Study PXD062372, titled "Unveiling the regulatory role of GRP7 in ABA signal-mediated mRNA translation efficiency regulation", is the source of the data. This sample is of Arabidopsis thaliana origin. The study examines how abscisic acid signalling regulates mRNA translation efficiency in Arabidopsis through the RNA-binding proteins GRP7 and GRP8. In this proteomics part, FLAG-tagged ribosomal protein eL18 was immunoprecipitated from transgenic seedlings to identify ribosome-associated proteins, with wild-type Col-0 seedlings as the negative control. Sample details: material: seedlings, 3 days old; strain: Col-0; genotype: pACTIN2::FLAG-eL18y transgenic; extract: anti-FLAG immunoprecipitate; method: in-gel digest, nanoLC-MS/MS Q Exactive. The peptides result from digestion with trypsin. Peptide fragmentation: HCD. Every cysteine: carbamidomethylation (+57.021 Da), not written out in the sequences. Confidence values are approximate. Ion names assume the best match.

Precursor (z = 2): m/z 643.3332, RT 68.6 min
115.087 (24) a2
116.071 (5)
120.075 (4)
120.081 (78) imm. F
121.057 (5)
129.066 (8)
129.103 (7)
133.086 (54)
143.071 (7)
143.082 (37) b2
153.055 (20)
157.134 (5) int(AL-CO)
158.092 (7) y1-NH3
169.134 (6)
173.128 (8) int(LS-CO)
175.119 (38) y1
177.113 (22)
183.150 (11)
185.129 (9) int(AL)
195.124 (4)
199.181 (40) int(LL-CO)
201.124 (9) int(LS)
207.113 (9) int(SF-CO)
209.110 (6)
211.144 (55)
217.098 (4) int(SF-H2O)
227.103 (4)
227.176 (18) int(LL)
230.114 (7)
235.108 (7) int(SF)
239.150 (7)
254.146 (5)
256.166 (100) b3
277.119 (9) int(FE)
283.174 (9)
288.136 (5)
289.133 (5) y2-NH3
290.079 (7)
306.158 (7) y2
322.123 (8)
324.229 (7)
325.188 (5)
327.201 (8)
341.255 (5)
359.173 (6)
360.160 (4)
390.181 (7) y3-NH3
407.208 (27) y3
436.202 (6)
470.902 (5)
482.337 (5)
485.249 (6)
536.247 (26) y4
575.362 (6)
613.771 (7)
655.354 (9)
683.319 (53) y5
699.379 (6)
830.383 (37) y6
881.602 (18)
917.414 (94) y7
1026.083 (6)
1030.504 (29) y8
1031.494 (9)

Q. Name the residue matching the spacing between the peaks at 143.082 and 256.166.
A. The spacing of 113.084 matches leucine or isoleucine (L/I), whose residue mass is 113.084.

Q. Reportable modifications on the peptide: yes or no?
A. The answer is no.

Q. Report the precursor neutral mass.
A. Mass (neutral) 1284.652 Da, computed as (m/z − 1.00728) × 2.

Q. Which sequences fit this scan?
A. AALLSFFETMR - confident, 99%

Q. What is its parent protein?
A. 11-beta-hydroxysteroid dehydrogenase 1A (HSD1, P0DKC5), residues 202 to 212 (shared; other genes: 1).

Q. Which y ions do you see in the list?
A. y1, y2, y3, y4, y5, y6, y7 and y8.

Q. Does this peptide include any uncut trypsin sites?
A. It has none.